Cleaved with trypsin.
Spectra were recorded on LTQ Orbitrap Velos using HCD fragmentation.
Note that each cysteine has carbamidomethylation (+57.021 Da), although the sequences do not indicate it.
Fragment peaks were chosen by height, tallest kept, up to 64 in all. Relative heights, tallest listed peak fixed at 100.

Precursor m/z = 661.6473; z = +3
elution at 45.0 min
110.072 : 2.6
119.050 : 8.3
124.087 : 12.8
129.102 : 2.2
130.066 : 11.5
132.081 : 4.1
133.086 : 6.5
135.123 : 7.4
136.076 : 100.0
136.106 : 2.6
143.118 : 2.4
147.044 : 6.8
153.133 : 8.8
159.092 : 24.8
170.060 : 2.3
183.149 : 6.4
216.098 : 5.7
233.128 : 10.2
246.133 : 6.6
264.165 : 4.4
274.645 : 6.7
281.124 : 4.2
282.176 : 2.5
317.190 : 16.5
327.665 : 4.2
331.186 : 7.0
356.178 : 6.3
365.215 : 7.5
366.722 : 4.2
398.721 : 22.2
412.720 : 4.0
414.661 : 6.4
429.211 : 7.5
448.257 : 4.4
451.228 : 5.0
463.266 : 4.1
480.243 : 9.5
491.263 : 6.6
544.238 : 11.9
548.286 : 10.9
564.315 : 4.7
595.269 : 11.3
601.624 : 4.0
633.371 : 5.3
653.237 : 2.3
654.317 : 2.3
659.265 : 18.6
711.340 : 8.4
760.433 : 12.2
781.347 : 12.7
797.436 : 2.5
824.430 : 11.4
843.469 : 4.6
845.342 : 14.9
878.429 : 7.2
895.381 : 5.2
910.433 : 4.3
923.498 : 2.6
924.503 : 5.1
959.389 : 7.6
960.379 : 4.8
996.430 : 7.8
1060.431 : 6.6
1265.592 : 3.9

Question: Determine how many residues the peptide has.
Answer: 16 residues.

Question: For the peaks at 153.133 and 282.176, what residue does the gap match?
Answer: Delta = 129.043; match: glutamate (E) (residue mass 129.043).

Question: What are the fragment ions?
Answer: 153.13 y1, 282.18 y2, 429.21 y3, 544.24 y4, 659.27 y5, 845.34 y6, 959.39 y7, 1060.43 y8, 910.43 y15²⁺, 923.50 b8, 135.12 y1-H2O, 136.11 y1-NH3, 264.17 y2-H2O, 365.22 y3-CH4SO, 480.24 y4-CH4SO, 595.27 y5-CH4SO, 781.35 y6-CH4SO, 414.66 y6-NH3²⁺, 711.34 b12-H2O²⁺, 233.13 a2, 216.10 internal TN, 110.07 imm. H, 136.08 imm. Y, 159.09 imm. W

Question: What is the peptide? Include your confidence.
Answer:
- YPIEHGIITNWDDM[+15.9949]EK[+6.0201]: 0.99

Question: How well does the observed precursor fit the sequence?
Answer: The deviation from the calculated m/z of 661.6468 is +0.7 ppm.

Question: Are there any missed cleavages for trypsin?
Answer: No.

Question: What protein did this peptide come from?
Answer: Actin, alpha skeletal muscle (Acta1, P68134), residues 71 to 86; the same sequence is also encoded elsewhere (other genes: 5).

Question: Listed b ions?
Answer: b8.